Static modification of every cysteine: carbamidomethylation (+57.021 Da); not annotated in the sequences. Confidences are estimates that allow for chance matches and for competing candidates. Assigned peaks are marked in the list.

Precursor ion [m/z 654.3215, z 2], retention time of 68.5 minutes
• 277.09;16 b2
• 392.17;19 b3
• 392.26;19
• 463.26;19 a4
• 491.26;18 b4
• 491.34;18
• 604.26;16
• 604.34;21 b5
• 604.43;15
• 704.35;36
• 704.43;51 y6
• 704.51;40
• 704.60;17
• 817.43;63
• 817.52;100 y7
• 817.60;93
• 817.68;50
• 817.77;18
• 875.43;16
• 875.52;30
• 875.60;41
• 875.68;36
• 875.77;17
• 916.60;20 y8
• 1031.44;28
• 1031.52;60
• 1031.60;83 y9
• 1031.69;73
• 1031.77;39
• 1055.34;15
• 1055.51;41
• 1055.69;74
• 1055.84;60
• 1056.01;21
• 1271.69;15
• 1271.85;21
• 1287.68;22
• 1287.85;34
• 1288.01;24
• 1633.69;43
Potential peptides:
1) FEDVLDDQ[+0.9840]VVK (confidence 0.75)
Neutral mass: 1306.628 Da

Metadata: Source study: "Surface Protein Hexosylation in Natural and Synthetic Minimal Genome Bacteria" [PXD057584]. The study's record names Mycoplasmoides genitalium G37 and Mycoplasma mycoides subsp. capri str. GM12. Digest: trypsin. MS used: LTQ Orbitrap Velos Pro. Fragment tolerance: 0.5 m/z.